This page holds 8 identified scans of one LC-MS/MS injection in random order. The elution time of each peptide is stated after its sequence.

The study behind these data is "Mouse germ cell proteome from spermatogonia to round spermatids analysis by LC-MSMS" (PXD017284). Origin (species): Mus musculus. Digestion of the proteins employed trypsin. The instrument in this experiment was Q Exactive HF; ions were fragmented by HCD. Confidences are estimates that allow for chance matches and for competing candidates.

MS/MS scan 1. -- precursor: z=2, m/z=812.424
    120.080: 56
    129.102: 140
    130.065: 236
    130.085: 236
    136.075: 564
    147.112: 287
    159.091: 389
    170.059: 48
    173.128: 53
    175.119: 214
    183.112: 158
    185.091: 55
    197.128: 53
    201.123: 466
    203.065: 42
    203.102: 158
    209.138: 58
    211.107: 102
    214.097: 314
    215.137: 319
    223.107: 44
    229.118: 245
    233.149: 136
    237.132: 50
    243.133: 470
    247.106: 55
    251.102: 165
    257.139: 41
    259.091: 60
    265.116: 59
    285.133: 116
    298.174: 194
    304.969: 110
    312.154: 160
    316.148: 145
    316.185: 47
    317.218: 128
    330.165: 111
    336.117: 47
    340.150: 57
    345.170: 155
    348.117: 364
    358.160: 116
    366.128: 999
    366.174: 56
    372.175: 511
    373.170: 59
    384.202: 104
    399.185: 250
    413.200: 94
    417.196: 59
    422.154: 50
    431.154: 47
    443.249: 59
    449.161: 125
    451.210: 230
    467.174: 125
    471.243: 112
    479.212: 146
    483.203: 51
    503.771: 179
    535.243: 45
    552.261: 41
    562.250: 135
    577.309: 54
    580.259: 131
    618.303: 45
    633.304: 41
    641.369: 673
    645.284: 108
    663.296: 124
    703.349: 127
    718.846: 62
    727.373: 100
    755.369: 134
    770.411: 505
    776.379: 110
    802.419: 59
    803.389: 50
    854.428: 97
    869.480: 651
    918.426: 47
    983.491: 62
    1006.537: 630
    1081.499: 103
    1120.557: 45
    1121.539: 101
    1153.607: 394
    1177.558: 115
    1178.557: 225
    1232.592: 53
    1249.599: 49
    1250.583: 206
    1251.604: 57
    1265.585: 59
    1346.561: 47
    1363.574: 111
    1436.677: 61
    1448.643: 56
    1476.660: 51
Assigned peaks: y1 at 175.12 | y5 at 641.37 | y6 at 770.41 | y7 at 869.48 | y8 at 1006.54 | y8 2+ at 503.77 | y9 at 1153.61 | y9 2+ at 577.31 | b2 at 243.13 | b3 at 372.18 | b4 at 471.24 | b6 at 755.37 | b7 at 854.43 | a2 at 215.14 | a4 at 443.25 | a6 at 727.37 | internal EEV-H2O at 340.15 | internal EEV at 358.16 | internal HVE at 366.17 | internal VFH at 384.20 | immonium F at 120.08
Sequences that fit:
1. IEEVFHVEPQLQR, probability 0.99
Recorded at 52.8 min

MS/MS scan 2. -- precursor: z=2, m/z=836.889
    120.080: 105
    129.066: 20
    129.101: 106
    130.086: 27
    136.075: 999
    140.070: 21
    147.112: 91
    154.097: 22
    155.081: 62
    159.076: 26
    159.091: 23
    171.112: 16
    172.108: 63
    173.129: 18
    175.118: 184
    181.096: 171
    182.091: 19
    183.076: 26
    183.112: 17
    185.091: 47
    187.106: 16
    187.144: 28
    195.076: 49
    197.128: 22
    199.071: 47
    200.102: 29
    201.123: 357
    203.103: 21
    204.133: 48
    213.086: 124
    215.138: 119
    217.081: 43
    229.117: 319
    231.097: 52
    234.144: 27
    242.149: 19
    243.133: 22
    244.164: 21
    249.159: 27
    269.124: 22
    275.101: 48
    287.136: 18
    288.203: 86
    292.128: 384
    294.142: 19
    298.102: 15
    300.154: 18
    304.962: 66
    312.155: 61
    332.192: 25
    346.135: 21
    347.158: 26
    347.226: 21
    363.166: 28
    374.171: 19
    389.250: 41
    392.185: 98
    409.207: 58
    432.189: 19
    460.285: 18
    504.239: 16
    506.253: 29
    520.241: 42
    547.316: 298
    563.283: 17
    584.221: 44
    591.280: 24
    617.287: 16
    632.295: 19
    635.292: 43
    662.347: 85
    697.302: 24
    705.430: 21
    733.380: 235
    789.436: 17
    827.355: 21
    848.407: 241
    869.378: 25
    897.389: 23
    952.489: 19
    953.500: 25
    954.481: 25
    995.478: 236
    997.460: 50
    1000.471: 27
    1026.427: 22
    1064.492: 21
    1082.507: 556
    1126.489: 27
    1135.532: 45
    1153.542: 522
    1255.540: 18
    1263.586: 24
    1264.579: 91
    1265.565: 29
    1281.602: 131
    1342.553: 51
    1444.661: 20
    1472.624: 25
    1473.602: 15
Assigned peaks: y1 at 175.12 | y2 at 288.20 | y3 at 389.25 | y4 at 460.29 | y5 at 547.32 | y6 at 662.35 | y7 at 733.38 | y8 at 848.41 | y9 at 995.48 | y10 at 1082.51 | y11 at 1153.54 | y12 at 1281.60 | y13 at 1444.66 | b2 at 229.12 | b3 at 392.19 | b4 at 520.24 | b5 at 591.28 | y10-H2O at 1064.49 | y11-H2O at 1135.53 | y12-H2O at 1263.59 | y12-NH3 at 1264.58 | y12-H2O 2+ at 632.30 | b3-H2O at 374.17 | a2 at 201.12 | a5 at 563.28 | internal AS at 159.08 | internal QA-CO at 172.11 | internal TL-CO at 187.14 | internal TL-H2O at 197.13 | internal QA at 200.10 | internal TL at 215.14 | internal QAS-H2O at 269.12 | internal QAS at 287.14 | internal YQ at 292.13 | internal YQA at 363.17 | immonium F at 120.08 | immonium Y at 136.08
Sequences that fit:
1. DLYQASFDADSATLR, probability 0.99
Recorded at 61.8 min

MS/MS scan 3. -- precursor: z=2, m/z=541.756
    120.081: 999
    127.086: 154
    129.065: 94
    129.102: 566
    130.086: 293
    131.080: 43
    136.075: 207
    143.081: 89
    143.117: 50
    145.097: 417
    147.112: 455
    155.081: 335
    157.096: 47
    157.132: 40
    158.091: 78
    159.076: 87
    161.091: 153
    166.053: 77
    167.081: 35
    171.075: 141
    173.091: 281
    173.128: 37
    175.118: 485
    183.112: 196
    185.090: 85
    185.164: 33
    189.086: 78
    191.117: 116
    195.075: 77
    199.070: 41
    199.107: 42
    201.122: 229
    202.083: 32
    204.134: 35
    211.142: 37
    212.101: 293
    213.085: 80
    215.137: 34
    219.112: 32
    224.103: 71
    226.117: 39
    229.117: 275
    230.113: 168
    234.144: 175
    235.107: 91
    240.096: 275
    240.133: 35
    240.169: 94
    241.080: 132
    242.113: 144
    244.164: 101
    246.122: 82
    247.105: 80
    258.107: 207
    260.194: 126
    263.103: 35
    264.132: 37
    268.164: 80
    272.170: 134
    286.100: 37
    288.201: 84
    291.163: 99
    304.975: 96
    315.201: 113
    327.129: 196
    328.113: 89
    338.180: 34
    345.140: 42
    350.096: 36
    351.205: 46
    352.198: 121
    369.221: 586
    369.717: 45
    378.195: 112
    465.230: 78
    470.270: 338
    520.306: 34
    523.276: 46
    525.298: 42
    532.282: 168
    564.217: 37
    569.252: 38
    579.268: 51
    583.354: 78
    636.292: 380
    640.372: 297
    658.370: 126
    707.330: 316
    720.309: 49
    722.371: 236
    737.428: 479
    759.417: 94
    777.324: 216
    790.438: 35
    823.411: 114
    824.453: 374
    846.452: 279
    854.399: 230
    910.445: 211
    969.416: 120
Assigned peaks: y1 at 147.11 | y2 at 234.14 | y3 at 291.16 | y4 at 378.20 | y5 at 465.23 | y6 at 579.27 | y7 at 636.29 | y8 at 707.33 | y9 at 854.40 | y10 at 969.42 | b2 at 229.12 | y1-H2O at 129.10 | y1-NH3 at 130.09 | a2 at 201.12 | immonium F at 120.08
Sequences that fit:
1. LDFAGNSSGSK, probability 0.99
Recorded at 25.2 min

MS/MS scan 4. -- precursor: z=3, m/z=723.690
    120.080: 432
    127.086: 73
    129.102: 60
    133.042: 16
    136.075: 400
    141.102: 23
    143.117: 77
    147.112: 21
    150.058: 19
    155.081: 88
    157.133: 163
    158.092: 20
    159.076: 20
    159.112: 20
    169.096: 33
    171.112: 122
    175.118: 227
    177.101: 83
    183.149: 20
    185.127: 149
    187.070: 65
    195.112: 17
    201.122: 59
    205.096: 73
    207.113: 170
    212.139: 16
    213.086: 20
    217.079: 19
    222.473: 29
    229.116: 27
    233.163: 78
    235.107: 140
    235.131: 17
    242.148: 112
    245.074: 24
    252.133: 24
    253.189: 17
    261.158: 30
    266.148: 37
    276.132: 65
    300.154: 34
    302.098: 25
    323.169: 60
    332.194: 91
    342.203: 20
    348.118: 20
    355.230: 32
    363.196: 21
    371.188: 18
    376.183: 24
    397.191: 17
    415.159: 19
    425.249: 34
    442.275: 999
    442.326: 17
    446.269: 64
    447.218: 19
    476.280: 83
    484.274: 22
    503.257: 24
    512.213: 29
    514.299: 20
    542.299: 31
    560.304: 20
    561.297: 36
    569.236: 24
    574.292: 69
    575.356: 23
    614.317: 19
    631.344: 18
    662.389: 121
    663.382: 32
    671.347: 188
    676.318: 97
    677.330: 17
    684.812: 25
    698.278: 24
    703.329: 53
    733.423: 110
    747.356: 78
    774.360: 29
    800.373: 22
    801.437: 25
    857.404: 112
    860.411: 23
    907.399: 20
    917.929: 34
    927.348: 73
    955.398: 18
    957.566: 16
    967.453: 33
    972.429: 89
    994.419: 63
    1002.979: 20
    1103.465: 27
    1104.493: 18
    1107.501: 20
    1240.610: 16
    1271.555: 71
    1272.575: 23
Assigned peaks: y1 at 175.12 | y4 at 442.28 | y6 at 614.32 | y7 at 671.35 | y8 at 800.37 | y9 at 857.40 | y10 at 972.43 | y11 at 1103.47 | y13 at 1271.56 | y14 2+ at 684.81 | b2 at 185.13 | b3 at 332.19 | b5 at 560.30 | b6 at 631.34 | b8 at 801.44 | y1-NH3 at 158.09 | y4-NH3 at 425.25 | y10-NH3 at 955.40 | b5-H2O at 542.30 | a2 at 157.13 | internal GP-CO at 127.09 | internal PA-CO at 141.10 | internal LG-CO at 143.12 | internal GP at 155.08 | internal DA-CO at 159.08 | internal PA at 169.10 | internal LG at 171.11 | internal DA at 187.07 | internal PP at 195.11 | internal LD-CO at 201.12 | internal DP at 213.09 | internal LD at 229.12 | internal LF-CO at 233.16 | internal ALG at 242.15 | internal GPP at 252.13 | internal LF at 261.16 | internal PPA at 266.15 | internal LDA at 300.15 | internal DGE at 302.10 | internal GPPA at 323.17 | internal FLD at 376.18 | internal PAMD at 415.16 | internal FLDA at 447.22 | internal PPAMD at 512.21 | internal PPAMDG at 569.24 | immonium F at 120.08
Sequences that fit:
1. ALFLDALGPPAMDGEGGDPGIR, probability 0.99
Recorded at 80.7 min

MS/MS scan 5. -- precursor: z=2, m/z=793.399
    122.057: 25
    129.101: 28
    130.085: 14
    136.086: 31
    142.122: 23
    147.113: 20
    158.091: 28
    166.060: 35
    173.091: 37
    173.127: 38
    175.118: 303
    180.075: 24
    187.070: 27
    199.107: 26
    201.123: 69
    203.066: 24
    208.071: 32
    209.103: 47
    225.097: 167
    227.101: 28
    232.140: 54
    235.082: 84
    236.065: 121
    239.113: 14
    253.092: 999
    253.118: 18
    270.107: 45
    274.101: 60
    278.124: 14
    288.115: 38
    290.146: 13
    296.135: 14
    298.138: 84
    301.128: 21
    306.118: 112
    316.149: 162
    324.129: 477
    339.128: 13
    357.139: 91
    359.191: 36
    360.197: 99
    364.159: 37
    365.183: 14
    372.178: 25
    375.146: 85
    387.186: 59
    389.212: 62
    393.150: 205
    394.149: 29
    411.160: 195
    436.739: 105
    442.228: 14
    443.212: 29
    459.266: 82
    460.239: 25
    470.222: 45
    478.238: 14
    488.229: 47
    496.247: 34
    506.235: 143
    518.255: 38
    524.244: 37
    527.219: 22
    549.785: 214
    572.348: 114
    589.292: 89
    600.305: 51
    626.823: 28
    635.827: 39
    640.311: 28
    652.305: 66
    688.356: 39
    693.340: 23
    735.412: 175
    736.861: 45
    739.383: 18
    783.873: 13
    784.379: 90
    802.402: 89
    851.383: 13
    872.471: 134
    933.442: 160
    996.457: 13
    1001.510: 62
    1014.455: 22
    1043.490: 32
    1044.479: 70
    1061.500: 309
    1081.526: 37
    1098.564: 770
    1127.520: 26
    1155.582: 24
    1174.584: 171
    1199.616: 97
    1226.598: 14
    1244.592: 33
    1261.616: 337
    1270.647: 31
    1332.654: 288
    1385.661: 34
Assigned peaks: y1 at 175.12 | y2 at 232.14 | y3 at 360.20 | y4 at 459.27 | y5 at 572.35 | y6 at 735.41 | y7 at 872.47 | y7 2+ at 436.74 | y8 at 1001.51 | y9 at 1098.56 | y9 2+ at 549.79 | y10 at 1199.62 | y10 2+ at 600.31 | y11 at 1270.65 | y11 2+ at 635.83 | y12 at 1385.66 | y12 2+ at 693.34 | y13 2+ at 736.86 | b2 at 201.12 | b3 at 316.15 | b4 at 387.19 | b5 at 488.23 | b8 at 851.38 | b9 at 1014.46 | b11 at 1226.60 | y1-NH3 at 158.09 | y11-H2O 2+ at 626.82 | b3-H2O at 298.14 | b5-H2O at 470.22 | a2 at 173.13 | a4 at 359.19 | a5 at 460.24 | internal DAT-H2O at 270.11 | internal SDA at 274.10 | internal DAT at 288.12 | internal PEH at 364.16 | internal PEHY at 527.22
Sequences that fit:
1. LSDATPEHYLVQGR, probability 0.99
Likely co-fragmented peptide: DHASIQMNVAEVDR (2+, m/z 792.87): b2 at 253.09 | y2 at 290.15 | b3 at 324.13 | y3 at 389.21 | b4 at 411.16 | y4 at 518.26 | b5 at 524.24 | y5 at 589.29 | b6 at 652.31 | y6 at 688.36 | y7 at 802.40 | y8 at 933.44 | b9 at 996.46 | y9 at 1061.50 | y10 at 1174.58 | y11 at 1261.62 | y12 at 1332.65
Recorded at 42.7 min

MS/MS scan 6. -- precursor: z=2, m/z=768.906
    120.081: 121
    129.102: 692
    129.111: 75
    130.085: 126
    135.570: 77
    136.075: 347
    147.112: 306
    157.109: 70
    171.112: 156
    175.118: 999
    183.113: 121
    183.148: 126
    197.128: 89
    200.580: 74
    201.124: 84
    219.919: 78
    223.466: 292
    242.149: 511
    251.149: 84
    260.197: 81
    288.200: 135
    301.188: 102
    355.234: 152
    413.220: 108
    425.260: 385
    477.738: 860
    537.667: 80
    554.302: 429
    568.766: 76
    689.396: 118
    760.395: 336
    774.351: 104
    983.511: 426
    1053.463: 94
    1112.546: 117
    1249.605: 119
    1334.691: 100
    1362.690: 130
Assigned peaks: y1 at 175.12 | y2 at 288.20 | y3 at 425.26 | y4 at 554.30 | y6 2+ at 413.22 | y7 2+ at 477.74 | b2 at 171.11 | b3 at 242.15 | b4 at 355.23 | b9 at 983.51 | b10 at 1112.55 | b11 at 1249.61 | b12 at 1362.69 | y1-H2O at 157.11 | a12 at 1334.69 | precursor-NH3 2+ at 760.40 | internal HL at 251.15 | immonium R at 129.11
Sequences that fit:
1. LGALLDERDEHLR, probability 0.99
Recorded at 39.6 min

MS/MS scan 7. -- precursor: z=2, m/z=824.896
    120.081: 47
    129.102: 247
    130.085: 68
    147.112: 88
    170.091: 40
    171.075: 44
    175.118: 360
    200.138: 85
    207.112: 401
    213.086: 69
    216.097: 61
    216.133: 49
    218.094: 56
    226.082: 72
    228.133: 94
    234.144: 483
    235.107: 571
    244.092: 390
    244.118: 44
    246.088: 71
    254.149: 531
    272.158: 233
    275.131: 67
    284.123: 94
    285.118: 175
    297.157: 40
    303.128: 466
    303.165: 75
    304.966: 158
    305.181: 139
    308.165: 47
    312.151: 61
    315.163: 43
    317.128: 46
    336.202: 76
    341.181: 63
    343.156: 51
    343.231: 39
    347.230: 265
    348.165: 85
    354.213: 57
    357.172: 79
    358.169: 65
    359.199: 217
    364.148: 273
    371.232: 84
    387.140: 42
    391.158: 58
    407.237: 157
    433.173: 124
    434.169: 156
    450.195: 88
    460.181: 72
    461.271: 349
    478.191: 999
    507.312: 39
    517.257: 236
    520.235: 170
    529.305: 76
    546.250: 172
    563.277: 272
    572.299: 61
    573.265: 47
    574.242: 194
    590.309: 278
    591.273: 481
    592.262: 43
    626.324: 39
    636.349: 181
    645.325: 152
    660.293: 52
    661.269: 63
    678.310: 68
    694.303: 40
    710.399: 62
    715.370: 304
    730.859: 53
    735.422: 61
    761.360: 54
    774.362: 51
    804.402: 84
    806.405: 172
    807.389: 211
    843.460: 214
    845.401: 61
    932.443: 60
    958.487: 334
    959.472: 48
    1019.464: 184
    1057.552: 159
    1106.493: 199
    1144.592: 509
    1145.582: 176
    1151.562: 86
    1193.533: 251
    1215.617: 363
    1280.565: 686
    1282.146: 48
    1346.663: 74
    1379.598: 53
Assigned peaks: y1 at 175.12 | y3 at 371.23 | y5 at 529.31 | y7 at 715.37 | y8 at 843.46 | y9 at 958.49 | y10 at 1057.55 | y11 at 1144.59 | y12 at 1215.62 | y13 at 1346.66 | y14 2+ at 730.86 | b3 at 303.13 | b4 at 434.17 | y3-NH3 at 354.21 | b2-H2O at 171.08 | b3-H2O at 285.12 | a3 at 275.13 | internal KGE-H2O at 297.16 | internal KGE at 315.16 | internal NMA at 317.13
Sequences that fit:
1. STNMASVDKGESAPVR, probability 0.99
Recorded at 23.6 min

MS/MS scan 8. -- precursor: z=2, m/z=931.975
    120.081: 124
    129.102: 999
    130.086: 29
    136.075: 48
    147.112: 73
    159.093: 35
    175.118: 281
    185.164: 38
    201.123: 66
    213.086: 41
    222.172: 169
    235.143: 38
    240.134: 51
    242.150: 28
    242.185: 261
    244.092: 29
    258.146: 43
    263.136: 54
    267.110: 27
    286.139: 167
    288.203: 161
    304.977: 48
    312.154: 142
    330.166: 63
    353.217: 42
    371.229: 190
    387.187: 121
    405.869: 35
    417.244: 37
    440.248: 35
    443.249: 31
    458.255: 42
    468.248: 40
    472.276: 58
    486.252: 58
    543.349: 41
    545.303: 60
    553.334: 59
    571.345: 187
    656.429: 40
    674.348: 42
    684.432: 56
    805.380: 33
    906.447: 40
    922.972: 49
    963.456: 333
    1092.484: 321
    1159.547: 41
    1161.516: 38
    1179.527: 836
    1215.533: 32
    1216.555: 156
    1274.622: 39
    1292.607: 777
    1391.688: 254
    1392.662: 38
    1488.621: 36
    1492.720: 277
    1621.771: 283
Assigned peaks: y1 at 175.12 | y2 at 288.20 | y3 at 417.24 | y4 at 545.30 | y5 at 674.35 | y6 at 805.38 | y8 at 963.46 | y10 at 1179.53 | y11 at 1292.61 | y12 at 1391.69 | y13 at 1492.72 | y14 at 1621.77 | b2 at 242.19 | b3 at 371.23 | b4 at 472.28 | b5 at 571.35 | b6 at 684.43 | y10-H2O at 1161.52 | b3-H2O at 353.22 | b5-H2O at 553.33 | a5 at 543.35 | a6 at 656.43 | precursor-H2O 2+ at 922.97 | internal TV at 201.12 | internal KE-H2O at 240.13 | internal KE at 258.15 | internal ETV-H2O at 312.15 | internal ETV at 330.17 | internal LSEG at 387.19 | internal ETVL at 443.25
Sequences that fit:
1. LKETVLSEGTMEQELR, probability 0.99
Recorded at 53.5 min